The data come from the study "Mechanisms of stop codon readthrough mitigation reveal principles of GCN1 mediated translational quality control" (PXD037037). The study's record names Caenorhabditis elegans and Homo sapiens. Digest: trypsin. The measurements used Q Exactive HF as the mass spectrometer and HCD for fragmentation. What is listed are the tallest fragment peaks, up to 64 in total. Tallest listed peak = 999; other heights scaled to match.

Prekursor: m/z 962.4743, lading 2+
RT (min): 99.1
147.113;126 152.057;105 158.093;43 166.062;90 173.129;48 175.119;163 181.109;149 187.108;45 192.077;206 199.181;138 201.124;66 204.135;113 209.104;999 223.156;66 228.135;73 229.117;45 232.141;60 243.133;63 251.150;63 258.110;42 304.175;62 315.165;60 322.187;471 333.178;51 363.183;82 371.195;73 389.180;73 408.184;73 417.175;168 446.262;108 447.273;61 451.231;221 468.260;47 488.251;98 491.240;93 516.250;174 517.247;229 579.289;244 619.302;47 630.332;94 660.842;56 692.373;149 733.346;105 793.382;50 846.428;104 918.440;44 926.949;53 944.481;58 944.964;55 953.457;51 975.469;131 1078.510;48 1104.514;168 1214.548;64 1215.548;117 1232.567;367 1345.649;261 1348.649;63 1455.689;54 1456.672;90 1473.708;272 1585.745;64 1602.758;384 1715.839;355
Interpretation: AHLEQIQEEINQQMGR
Match confidence: 99%
Chemical formula: C79H130N26O28S
Calculated monoisotopic mass: 1922.9269 Da
Precursor error: +3.7 ppm
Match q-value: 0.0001
Source protein: RNA helicase (C24H12.4, O17157)
Protein positions: 485-500
Taxon: Caenorhabditis elegans
Observed mass: 1922.934 Da
Assigned peaks:
147.113;126[?] 152.057;105[?] 158.093;43[y1-NH3] 166.062;90[?] 173.129;48[?] 175.119;163[y1] 181.109;149[a2] 187.108;45[?] 192.077;206[?] 199.181;138[?] 201.124;66[?] 204.135;113[?] 209.104;999[b2] 223.156;66[internal HL-CO] 228.135;73[internal IN] 229.117;45[?] 232.141;60[y2] 243.133;63[internal LE] 251.150;63[internal HL] 258.110;42[internal EQ] 304.175;62[b3-H2O] 315.165;60[?] 322.187;471[b3] 333.178;51[?] 363.183;82[y3] 371.195;73[internal LEQ] 389.180;73[?] 408.184;73[?] 417.175;168[?] 446.262;108[?] 447.273;61[?] 451.231;221[b4] 468.260;47[?] 488.251;98[?] 491.240;93[y4] 516.250;174[?] 517.247;229[?] 579.289;244[b5] 619.302;47[y5] 630.332;94[?] 660.842;56[?] 692.373;149[b6] 733.346;105[y6] 793.382;50[?] 846.428;104[y7] 918.440;44[y15-NH3++] 926.949;53[y15++] 944.481;58[?] 944.964;55[?] 953.457;51[precursor-H2O++] 975.469;131[y8] 1078.510;48[b9] 1104.514;168[y9] 1214.548;64[y10-H2O] 1215.548;117[y10-NH3] 1232.567;367[y10] 1345.649;261[y11] 1348.649;63[?] 1455.689;54[y12-H2O] 1456.672;90[y12-NH3] 1473.708;272[y12] 1585.745;64[y13-NH3] 1602.758;384[y13] 1715.839;355[y14]